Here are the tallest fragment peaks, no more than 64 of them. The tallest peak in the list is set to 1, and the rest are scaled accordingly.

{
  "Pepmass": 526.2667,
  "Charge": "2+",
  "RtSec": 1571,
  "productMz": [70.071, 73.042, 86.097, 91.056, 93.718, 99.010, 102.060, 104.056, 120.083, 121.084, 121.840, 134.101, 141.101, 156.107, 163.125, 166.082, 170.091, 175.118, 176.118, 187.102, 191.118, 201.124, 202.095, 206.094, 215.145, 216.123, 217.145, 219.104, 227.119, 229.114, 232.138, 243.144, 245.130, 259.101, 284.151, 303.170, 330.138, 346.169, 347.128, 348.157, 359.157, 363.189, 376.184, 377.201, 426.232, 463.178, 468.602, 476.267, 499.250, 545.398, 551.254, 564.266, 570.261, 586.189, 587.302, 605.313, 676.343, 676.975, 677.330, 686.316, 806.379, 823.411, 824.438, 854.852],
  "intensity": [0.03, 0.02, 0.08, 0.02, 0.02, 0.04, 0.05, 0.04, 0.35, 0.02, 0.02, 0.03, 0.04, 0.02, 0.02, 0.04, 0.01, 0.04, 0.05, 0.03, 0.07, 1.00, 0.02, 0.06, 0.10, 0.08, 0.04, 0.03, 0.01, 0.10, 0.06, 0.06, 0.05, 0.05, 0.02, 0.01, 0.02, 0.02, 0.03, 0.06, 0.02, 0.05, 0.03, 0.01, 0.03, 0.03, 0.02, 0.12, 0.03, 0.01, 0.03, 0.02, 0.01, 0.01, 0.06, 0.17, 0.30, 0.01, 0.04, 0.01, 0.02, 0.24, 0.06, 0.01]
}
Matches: {"DIFAELMGR": "99%"}
Modifications: none
Molecular formula: C46H74N12O14S
Bonds covered: 7 of 8
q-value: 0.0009
Protein match: pyruvate dehydrogenase (acetyl-transferring) (LOC100578735, A0A7M7H141)
Protein's organism: Apis mellifera
Order not fixed by the main ion series: D1-I2
Labelled peaks: 86.097 -> imm. L/I; 120.083 -> imm. F; 121.084 -> imm. F M+1; 175.118 -> y1; 201.124 -> a2; 229.114 -> b2; 232.138 -> y2; 245.130 -> LM internal; 348.157 -> FAE internal; 363.189 -> y3; 376.184 -> b3; 476.267 -> y4; 587.302 -> y5-H2O; 605.313 -> y5; 676.343 -> y6; 806.379 -> y7-NH3; 823.411 -> y7

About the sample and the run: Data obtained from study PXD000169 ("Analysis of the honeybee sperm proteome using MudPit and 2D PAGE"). The biological source of the sample is Apis mellifera. The study catalogues the proteins of honeybee sperm. Sperm was separated from seminal fluid of pooled ejaculates from sexually mature males and analysed by 2D PAGE with LC-MS of spots and by gel-free MudPIT. Conditions of this sample: material: sperm; time: adult male, 2-3 weeks after emergence; method: MudPIT, strong cation exchange then C18, Agilent QTOF. Digestion: trypsin.